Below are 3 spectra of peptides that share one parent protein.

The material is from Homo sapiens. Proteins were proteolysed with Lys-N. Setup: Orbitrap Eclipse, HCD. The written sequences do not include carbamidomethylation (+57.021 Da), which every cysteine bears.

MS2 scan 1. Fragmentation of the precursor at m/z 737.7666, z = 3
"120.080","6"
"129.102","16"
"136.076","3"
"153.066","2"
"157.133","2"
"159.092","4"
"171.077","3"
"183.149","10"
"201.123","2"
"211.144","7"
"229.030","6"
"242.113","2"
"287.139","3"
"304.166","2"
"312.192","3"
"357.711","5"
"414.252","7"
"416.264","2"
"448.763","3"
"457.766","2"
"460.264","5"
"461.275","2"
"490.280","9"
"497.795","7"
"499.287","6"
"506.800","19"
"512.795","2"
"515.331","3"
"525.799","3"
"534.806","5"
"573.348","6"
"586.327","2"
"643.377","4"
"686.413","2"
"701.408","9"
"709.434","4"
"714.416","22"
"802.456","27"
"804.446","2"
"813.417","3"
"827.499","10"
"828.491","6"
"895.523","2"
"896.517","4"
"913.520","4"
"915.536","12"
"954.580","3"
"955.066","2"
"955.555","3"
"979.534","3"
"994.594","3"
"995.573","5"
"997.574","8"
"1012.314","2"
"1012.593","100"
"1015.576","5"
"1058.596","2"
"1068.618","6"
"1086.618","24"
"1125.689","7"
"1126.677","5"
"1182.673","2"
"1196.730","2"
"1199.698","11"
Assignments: 304.166 (y2 +WV), 460.264 (y3 +R), 573.348 (y4 +L), 701.408 (y5 +Q), 802.456 (y6 +T), 915.536 (y7 +L), 1012.593 (y8 +P), 506.800 (y8++), 1125.689 (y9 +L), 643.377 (b6), 714.416 (b7 +A), 357.711 (b7++), 827.499 (b8 +I), 414.252 (b8++), 457.766 (b9++ +S), 1015.576 (b10 +T), 1086.618 (b11 +A), 1199.698 (b12 +L), 994.594 (y8-H2O), 995.573 (y8-NH3), 497.795 (y8-H2O++), 312.192 (b3-NH3), 896.517 (b9-H2O), 448.763 (b9-H2O++), 997.574 (b10-H2O), 499.287 (b10-H2O++), 534.806 (b11-H2O++), 1182.673 (b12-NH3), 183.149 (internal-LP-CO), 201.123 (internal-LS), 211.144 (internal-LP), 709.434 (internal-PLTQLR), 159.092 (Imm-W)
Sequence: KLSLSNAISTALPLTQLRWV (high)

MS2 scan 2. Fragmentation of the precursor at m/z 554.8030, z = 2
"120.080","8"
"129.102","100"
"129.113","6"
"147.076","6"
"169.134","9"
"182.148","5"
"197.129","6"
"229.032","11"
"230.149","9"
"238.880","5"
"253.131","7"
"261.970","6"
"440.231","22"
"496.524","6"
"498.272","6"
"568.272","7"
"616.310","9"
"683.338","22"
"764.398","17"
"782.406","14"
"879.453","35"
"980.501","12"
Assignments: 253.131 (y2 +HP), 683.338 (y6), 782.406 (y7 +V), 879.453 (y8 +P), 440.231 (y8++), 980.501 (y9 +T), 230.149 (b2 +KT), 764.398 (y7-H2O), 169.134 (internal-PV-CO), 197.129 (internal-PV)
Sequence: KTPVSITEHP (high)

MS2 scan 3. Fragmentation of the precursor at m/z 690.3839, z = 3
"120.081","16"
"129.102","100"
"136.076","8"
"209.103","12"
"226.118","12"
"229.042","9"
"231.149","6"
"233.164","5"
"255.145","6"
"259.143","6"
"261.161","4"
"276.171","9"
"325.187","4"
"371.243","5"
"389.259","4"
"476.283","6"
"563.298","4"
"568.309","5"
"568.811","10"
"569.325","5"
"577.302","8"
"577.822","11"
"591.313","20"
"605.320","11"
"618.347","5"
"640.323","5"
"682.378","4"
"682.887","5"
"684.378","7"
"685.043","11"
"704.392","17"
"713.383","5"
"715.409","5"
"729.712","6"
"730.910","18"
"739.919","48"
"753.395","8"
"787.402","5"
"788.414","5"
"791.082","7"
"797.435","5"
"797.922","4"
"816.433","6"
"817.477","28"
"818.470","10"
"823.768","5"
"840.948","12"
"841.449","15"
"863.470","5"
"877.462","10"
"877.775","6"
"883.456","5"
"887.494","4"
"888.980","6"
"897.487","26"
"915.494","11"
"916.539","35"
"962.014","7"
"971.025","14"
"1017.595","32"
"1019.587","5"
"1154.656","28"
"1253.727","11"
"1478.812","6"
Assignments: 605.320 (y5), 704.392 (y6 +V), 817.477 (y7 +L), 916.539 (y8 +V), 1017.595 (y9 +T), 1154.656 (y10 +H), 577.822 (y10++), 1253.727 (y11 +V), 1478.812 (y13 +PQ), 739.919 (y13++), 840.948 (y15++ +SD), 897.487 (y16++ +L), 971.025 (y17++ +F), 276.171 (b2 +KF), 389.259 (b3 +L), 476.283 (b4 +S), 591.313 (b5 +D), 816.433 (b7 +PQ), 915.494 (b8 +V), 577.302 (b10++ +HT), 797.435 (b14++), 569.325 (y10-NH3++), 682.378 (y12-H2O++), 682.887 (y12-NH3++), 730.910 (y13-H2O++), 888.980 (y16-NH3++), 962.014 (y17-H2O++), 259.143 (b2-NH3), 371.243 (b3-H2O), 887.494 (a8), 684.378 (parent-H2O+++), 226.118 (internal-PQ), 233.164 (internal-FL-CO), 261.161 (internal-FL), 325.187 (internal-PQV), 120.081 (Imm-F), 841.449 (y15++ isotope)
Sequence: KFLSDPQVHTVLVERSTL (high)

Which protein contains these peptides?
Cytoplasmic dynein 1 heavy chain 1 (DYNC1H1, Q14204).